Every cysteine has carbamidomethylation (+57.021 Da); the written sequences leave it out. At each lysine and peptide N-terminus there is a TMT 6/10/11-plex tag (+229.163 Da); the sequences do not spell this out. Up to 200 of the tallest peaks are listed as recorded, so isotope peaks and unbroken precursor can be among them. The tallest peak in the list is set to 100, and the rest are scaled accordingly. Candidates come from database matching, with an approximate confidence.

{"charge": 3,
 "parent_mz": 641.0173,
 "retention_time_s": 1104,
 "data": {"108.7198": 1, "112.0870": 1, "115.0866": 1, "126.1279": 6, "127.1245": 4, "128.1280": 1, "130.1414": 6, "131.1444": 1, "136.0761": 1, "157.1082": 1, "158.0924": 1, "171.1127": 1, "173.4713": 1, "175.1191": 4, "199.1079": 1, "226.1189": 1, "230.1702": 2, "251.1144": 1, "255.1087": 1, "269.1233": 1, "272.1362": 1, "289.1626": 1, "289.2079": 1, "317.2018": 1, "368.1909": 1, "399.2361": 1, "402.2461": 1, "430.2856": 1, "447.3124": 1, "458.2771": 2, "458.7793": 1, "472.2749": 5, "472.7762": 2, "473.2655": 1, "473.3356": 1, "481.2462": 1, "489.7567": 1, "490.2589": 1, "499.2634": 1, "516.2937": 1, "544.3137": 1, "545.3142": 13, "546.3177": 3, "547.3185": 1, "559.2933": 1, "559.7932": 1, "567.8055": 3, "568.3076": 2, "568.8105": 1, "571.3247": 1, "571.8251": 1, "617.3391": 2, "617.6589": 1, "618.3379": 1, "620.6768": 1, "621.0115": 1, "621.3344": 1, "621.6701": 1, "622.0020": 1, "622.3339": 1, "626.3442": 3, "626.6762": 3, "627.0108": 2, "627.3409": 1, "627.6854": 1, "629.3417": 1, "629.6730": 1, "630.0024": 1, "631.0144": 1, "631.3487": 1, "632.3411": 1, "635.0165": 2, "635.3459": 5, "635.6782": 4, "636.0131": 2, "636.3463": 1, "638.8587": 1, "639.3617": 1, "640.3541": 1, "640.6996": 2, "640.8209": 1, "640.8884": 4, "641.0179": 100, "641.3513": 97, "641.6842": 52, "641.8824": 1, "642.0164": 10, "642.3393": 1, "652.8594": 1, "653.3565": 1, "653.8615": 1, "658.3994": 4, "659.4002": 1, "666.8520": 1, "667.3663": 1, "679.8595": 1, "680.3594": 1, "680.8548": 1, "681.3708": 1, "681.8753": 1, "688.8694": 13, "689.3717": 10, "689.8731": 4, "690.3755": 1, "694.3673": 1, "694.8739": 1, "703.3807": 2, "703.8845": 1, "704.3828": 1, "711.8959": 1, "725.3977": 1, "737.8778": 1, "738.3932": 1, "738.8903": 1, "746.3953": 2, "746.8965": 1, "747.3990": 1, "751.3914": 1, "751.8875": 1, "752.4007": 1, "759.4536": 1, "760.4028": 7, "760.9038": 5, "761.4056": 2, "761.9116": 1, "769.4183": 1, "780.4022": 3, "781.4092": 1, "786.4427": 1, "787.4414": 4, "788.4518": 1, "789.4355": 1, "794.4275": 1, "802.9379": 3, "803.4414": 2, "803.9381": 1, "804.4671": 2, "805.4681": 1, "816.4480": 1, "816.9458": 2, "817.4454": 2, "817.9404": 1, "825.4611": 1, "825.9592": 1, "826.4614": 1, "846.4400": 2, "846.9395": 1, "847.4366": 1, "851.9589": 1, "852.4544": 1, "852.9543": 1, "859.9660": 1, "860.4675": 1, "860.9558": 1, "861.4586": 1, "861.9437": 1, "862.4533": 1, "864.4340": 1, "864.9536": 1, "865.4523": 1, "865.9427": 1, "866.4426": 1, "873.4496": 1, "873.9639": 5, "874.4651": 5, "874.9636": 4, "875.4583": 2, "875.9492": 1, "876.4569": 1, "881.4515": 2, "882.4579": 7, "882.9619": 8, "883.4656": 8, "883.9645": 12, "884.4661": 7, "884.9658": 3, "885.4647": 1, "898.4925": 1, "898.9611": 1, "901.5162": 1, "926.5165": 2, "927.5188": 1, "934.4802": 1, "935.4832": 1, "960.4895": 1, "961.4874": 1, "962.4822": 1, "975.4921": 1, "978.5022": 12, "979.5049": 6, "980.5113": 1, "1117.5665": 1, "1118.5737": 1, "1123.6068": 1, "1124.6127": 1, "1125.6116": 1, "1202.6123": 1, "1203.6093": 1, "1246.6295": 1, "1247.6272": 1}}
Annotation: immonium R-NH3 (112.0870) | tag reporter (126.1279) | tag reporter (127.1245) | tag reporter (128.1280) | tag reporter (130.1414) | tag reporter (131.1444) | immonium Y (136.0761) | y1-H2O (157.1082) | y1-NH3 (158.0924) | int PT-CO (171.1127) | y1 (175.1191) | int PT (199.1079) | intact tag (230.1702) | y2-NH3 (272.1362) | y2 (289.1626) | a1 (289.2079) | b1 (317.2018) | int IER (399.2361) | y3 (402.2461) | b2 (430.2856) | b6 2+ (472.2749) | b6 2+ isotope (472.7762) | y8-NH3 2+ (481.2462) | y8 2+ (489.7567) | y8 2+ isotope (490.2589) | y4-NH3 (499.2634) | y4 (516.2937) | b3 (545.3142) | b3 isotope (546.3177) | b3 2nd isotope (547.3185) | y9-NH3 2+ (559.2933) | y9-NH3 2+ isotope (559.7932) | y9 2+ (567.8055) | y9 2+ isotope (568.3076) | y9 2+ 2nd isotope (568.8105) | b8 2+ (571.3247) | b8 2+ isotope (571.8251) | y5 (617.3391) | y5 isotope (618.3379) | precursor-H2O 3+ (635.0165) | precursor-NH3 3+ (635.3459) | precursor-NH3 3+ isotope (635.6782) | precursor-NH3 3+ 2nd isotope (636.0131) | precursor-NH3 3+ 3rd isotope (636.3463) | precursor 3+ (641.0179) | precursor 3+ isotope (641.3513) | precursor 3+ 2nd isotope (641.6842) | precursor 3+ 3rd isotope (642.0164) | b9 2+ (652.8594) | b9 2+ isotope (653.3565) | b9 2+ 2nd isotope (653.8615) | b4 (658.3994) | b4 isotope (659.4002) | y11-H2O 2+ (679.8595) | y11-NH3 2+ (680.3594) | y11-NH3 2+ isotope (680.8548) | y11 2+ (688.8694) | y11 2+ isotope (689.3717) | y11 2+ 2nd isotope (689.8731) | y11 2+ 3rd isotope (690.3755) | b10-NH3 2+ (694.8739) | b10 2+ (703.3807) | b10 2+ isotope (703.8845) | b10 2+ 2nd isotope (704.3828) | b11-H2O 2+ (751.3914) | b11-NH3 2+ (751.8875) | b11 2+ (760.4028) | b11 2+ isotope (760.9038) | b11 2+ 2nd isotope (761.4056) | b11 2+ 3rd isotope (761.9116) | y6 (780.4022) | y6 isotope (781.4092) | b5 (787.4414) | b5 isotope (788.4518) | b12 2+ (816.9458) | b12 2+ isotope (817.4454) | b12 2+ 2nd isotope (817.9404) | b13-H2O 2+ (864.9536) | b13-NH3 2+ (865.4523) | b13 2+ (873.9639) | b13 2+ isotope (874.4651) | b13 2+ 2nd isotope (874.9636) | b13 2+ 3rd isotope (875.4583) | y7 (881.4515) | b6-NH3 (926.5165) | b6-NH3 isotope (927.5188) | y8-H2O (960.4895) | y8 (978.5022) | y8 isotope (979.5049) | y8 2nd isotope (980.5113) | y10-NH3 (1246.6295) | y10-NH3 isotope (1247.6272)
Hits:
1. SLDIERPTYTNLNR [firm, 99%]
Molecular formula: C80[13C]4H138N23[15N]O27; Calculated mass: 1920.0268 Da; Intensity explained: 79%; Bond coverage: 13 of 13; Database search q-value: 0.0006; Observed mass: 1920.030 Da

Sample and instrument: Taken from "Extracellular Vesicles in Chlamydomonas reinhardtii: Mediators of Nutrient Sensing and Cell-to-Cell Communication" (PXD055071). In terms of species, the sample is from Chlamydomonas reinhardtii. Sample conditions: material: extracellular vesicles from culture medium. The digestion used trypsin. MS instrument: Orbitrap Fusion | fragmentation: HCD.